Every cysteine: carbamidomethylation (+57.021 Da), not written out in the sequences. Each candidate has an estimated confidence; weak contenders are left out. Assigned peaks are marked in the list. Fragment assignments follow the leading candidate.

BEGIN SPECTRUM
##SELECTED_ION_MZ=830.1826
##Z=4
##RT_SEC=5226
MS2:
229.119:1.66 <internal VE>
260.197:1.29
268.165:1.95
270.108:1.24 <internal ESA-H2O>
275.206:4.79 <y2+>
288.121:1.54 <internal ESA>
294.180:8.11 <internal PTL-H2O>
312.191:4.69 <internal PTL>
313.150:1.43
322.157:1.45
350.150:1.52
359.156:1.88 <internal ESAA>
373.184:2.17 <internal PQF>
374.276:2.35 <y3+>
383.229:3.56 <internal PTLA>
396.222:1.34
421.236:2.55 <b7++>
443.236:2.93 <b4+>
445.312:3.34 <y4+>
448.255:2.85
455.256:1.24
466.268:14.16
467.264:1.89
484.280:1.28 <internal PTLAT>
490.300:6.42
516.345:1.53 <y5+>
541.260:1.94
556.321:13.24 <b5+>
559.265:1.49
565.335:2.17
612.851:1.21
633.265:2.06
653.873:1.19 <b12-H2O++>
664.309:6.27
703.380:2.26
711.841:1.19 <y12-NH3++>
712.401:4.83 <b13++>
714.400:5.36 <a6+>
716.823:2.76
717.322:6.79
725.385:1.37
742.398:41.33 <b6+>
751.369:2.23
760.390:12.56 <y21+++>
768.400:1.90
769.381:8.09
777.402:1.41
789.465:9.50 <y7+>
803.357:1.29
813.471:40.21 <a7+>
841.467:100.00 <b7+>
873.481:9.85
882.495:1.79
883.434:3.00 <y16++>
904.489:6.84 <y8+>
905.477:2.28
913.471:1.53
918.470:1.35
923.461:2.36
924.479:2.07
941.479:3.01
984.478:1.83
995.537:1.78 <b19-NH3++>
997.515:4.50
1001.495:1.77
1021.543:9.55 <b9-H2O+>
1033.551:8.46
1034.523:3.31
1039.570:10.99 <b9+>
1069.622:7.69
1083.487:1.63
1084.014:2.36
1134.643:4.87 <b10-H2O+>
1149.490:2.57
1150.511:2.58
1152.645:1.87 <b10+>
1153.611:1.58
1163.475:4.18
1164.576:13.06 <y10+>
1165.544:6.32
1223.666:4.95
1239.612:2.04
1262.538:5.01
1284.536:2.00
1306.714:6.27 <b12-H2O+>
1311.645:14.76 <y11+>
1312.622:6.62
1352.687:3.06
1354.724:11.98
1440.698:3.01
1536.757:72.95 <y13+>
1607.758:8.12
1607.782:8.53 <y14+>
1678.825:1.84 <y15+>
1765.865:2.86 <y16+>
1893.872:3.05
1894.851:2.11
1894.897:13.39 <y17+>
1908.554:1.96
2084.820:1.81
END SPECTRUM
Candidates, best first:
  RQGTIWVPTLATVESAAPQFMEDCLAAVKK	99%
Modified residues: only the fixed ones; Molecular formula: C147H237N39O44S2; Intensity explained: 68%; Source protein: Amidohydrolase-related domain-containing protein (SMACR_05765, A0A8S8ZPP5); Location: 324-353; Observed mass: 3316.701 Da; Order taken from the database: R1-T4, P8-T9, A11-V13, P18-Q19, M21-E22, C24-L25

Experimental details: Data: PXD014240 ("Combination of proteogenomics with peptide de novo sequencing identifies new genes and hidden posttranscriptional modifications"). The sample comes from Sordaria macrospora. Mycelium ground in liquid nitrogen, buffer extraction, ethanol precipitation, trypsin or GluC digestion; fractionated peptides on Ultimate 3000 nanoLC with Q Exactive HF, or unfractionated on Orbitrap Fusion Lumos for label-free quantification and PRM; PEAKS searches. Sample conditions: strain: R19027 (wild type); genotype: wild type; genome: PRJNA391581; material: mycelium; time: 7 days; medium: BMM liquid medium; method: trypsin digestion, pH 8. enzyme=trypsin.